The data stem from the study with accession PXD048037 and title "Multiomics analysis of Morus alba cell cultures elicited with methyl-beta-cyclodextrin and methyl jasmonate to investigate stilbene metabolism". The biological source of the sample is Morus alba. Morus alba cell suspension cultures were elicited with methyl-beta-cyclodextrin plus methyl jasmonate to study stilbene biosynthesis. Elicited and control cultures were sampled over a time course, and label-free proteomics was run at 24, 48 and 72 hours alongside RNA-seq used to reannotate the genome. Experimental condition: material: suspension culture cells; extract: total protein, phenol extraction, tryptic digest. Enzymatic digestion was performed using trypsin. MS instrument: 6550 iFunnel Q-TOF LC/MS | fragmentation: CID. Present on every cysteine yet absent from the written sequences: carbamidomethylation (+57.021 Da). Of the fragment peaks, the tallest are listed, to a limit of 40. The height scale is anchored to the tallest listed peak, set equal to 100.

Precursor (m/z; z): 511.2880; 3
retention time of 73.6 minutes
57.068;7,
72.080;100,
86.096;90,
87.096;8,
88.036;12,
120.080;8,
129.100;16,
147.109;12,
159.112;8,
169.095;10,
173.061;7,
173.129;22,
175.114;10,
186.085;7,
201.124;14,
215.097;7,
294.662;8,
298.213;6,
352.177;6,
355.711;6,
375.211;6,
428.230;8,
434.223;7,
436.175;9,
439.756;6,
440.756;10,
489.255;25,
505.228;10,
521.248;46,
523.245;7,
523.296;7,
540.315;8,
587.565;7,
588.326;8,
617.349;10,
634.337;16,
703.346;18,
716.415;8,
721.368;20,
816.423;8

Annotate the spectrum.
147.109 [y1], 617.349 [y5], 716.415 [y6], 375.211 [b3], 489.255 [b4], 588.326 [b5], 294.662 [b5++], 703.346 [b6], 352.177 [b6++], 816.423 [b7], 129.100 [y1-H2O], 186.085 [internal-AN], 72.080 [immonium V], 86.096 [immonium L/I], 120.080 [immonium F]

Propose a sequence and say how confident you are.
RFANVDIVDEIIK (0.99)

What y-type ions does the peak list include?
y1, y5 and y6.

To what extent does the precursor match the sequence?
By calculation the m/z is 511.2875, which means an error of +1.0 ppm.